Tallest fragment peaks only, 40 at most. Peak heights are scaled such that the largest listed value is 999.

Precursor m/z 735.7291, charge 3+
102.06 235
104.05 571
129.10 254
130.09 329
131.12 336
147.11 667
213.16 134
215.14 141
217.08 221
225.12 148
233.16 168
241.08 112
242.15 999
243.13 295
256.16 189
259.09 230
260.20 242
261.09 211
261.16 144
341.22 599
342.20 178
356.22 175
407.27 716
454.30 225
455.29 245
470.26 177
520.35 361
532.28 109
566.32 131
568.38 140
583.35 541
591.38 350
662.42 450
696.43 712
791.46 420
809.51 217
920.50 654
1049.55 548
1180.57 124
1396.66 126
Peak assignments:
  102.06 Imm-E
  104.05 Imm-M
  129.10 y1-H2O
  130.09 y1-NH3
  147.11 y1
  213.16 internal VI
  215.14 internal IT
  217.08 internal TD
  225.12 b2-NH3
  233.16 internal LF-CO
  241.08 internal EE-H2O
  242.15 b2
  243.13 internal IE
  256.16 internal AAL
  259.09 internal EE
  260.20 y2
  261.09 internal ME
  261.16 internal LF
  341.22 b3
  342.20 internal VIE
  356.22 internal IEL
  407.27 y3
  454.30 b4
  455.29 internal VIEL
  470.26 internal QVIE
  520.35 y4
  566.32 b5-NH3
  583.35 b5
  591.38 y5
  662.42 y6
  696.43 b6
  791.46 y7
  809.51 b7
  920.50 y8
  1049.55 y9
  1396.66 y12
Matches: {"LQVIELITDMEEEAALFIK": "very strong, 99%"}
Molecular formula: C100H165N21O32S; Mass error: +0.2 ppm; Share of listed intensity explained: 94%; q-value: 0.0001; From protein: DNA integrity scanning protein DisA (disA, P37573); Residues: 224-242; Observed mass: 2204.165 Da; Order not fixed by the main ion series: L1-Q2, T8-M10

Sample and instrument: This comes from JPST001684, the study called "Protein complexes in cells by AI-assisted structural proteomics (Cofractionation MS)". Species of origin: Bacillus subtilis subsp. subtilis str. 168. The sample: strain: 168. Proteolysis: trypsin. Run on Q Exactive.